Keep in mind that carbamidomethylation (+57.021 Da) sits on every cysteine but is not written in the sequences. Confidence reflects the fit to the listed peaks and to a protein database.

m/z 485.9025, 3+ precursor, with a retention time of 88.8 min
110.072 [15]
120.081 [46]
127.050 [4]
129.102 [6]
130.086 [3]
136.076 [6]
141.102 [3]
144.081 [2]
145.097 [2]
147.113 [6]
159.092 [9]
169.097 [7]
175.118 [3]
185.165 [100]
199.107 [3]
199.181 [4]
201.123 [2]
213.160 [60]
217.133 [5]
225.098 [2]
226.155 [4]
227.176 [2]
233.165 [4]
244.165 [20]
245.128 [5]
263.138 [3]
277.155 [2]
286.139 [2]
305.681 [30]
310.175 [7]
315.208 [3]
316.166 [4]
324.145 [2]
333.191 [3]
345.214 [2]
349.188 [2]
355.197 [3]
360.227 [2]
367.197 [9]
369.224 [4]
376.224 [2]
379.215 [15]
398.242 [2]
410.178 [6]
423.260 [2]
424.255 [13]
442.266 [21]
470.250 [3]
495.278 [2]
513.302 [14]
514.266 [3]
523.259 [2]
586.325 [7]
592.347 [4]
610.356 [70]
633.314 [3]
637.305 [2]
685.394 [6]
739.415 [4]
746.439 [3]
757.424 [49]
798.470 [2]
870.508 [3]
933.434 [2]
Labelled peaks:
* 110.07 = imm(H)
* 129.10 = y1-H2O
* 130.09 = y1-NH3
* 136.08 = imm(Y)
* 147.11 = y1
* 159.09 = imm(W)
* 225.10 = b2
* 316.17 = y2-NH3
* 333.19 = y2
* 410.18 = b4
* 470.25 = y3
* 523.26 = b5
* 633.31 = y4
* 637.31 = b6
* 933.43 = y6
Sequence: HSQGINWYHWK
How sure: 90%
Could also be: -
PTMs: none; Elemental formula: C69H90N20O16; Theoretical neutral mass: 1454.6844 Da; Error: +0.9 ppm; Intensity explained: 11%; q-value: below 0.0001; Source protein: Tenascin-R (TNR, Q92752); Precursor neutral mass: 1454.686 Da; Residues the ladder does not order: H1-S2, Q3-G4
Probable co-eluting peptide: VIFPAPTPK, charge 2, m/z 485.29; its peaks: b2 213.16, y2 244.17, y3 345.21, b3 360.23, y4 442.27, y5 513.30, y6 610.36, y7 757.42, y8 870.51

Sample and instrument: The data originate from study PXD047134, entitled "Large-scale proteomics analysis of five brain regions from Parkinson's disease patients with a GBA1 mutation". Organism of origin: Homo sapiens. The proteins were cleaved with trypsin. Mass spectrometer: Q Exactive HF. Fragmentation method: HCD.